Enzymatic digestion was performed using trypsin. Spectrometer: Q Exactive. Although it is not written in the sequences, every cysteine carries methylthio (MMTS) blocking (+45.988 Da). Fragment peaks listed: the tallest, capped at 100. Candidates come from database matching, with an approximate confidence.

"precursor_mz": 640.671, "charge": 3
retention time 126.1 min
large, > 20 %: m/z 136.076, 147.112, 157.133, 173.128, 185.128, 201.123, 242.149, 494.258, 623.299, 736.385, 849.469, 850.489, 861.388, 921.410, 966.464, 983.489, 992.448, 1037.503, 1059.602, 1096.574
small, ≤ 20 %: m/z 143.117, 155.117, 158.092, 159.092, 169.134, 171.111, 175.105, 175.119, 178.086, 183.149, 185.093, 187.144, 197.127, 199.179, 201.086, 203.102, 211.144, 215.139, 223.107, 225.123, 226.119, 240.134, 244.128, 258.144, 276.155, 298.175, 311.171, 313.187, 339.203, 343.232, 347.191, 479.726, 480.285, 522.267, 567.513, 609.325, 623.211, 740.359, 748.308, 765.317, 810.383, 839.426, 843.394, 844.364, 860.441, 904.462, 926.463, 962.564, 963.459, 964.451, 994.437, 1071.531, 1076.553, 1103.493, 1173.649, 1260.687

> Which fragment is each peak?
y1 +K	147.112
y2 +E	276.155
y3 +A	347.191
y4 +F	494.258
y5 +E	623.299
y6 +L	736.385
y7 +L	849.469
y8 +L	962.564
y9 +P	1059.602
y10 +N	1173.649
y11 +S	1260.687
y15++	860.441
b2 +LS	201.123
b8	861.388
b9++ +P	479.726
b10 +L	1071.531
y2-H2O	258.144
b8-NH3	844.364
a2	173.128

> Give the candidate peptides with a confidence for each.
1) LSSEDKSNPLLLEFAEK (prob. 0.99)

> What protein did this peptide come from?
Inclusion body clearance protein IML2 (IML2, P47031), residues 215 to 231.

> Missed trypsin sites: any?
The chain stayed uncut after K6, which makes 1.

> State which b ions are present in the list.
b2, b8, b9 and b10.

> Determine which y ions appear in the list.
y1, y2, y3, y4, y5, y6, y7, y8, y9, y10, y11 and y15.